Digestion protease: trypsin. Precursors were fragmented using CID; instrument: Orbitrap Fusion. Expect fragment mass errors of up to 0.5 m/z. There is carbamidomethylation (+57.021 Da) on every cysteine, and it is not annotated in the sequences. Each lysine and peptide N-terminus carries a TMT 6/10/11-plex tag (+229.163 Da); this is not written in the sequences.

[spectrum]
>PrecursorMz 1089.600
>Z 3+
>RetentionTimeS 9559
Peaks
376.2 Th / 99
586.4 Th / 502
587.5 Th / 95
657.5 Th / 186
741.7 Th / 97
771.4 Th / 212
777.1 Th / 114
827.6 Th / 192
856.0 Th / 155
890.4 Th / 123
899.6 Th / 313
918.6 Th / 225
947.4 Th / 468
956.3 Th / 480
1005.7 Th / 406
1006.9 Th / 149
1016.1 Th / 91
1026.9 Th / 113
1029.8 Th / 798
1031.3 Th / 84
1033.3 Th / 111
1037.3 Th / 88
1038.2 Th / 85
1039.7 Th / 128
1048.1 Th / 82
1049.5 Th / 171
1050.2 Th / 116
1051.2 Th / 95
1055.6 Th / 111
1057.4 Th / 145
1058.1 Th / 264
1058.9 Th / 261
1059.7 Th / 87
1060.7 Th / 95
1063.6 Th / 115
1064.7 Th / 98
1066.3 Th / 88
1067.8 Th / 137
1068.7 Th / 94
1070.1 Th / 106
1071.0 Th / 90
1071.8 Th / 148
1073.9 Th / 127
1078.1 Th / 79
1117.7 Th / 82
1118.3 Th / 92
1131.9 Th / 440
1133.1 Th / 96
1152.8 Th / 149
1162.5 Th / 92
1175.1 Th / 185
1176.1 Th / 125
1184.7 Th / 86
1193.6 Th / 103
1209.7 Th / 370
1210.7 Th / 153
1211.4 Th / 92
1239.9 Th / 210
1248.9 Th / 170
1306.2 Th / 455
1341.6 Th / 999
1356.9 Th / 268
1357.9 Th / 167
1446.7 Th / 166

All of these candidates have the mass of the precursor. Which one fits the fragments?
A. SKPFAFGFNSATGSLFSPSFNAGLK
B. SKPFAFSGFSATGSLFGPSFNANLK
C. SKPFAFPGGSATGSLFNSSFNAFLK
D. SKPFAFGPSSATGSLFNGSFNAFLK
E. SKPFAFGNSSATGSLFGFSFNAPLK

The answer is SKPFAFGNSSATGSLFGFSFNAPLK, option E. A count of matched b and y ions gives 12 for A, 8 for B, 9 for C, 12 for D and 25 for E.

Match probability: 0.99
Peak annotations: {"y1": 376.2, "y3": 586.4, "y3 isotope": 587.5, "y4": 657.5, "b10^2+": 741.7, "y5": 771.4, "b11^2+": 777.1, "b12^2+": 827.6, "b13^2+": 856.0, "b14^2+": 899.6, "y6 or b4": 918.6, "b15-18^2+": 947.4, "b15^2+": 956.3, "y7": 1005.7, "y7 isotope": 1006.9, "b16^2+": 1029.8, "b17^2+": 1058.1, "y19^2+": 1066.3, "b18^2+": 1131.9, "y8": 1152.8, "y21^2+ or b19^2+": 1175.1, "y9": 1209.7, "y9 isotope": 1210.7, "b20-18^2+ or y22-18^2+": 1239.9, "y22^2+ or b20^2+": 1248.9, "b22^2+": 1341.6, "y10": 1356.9, "y10 isotope": 1357.9}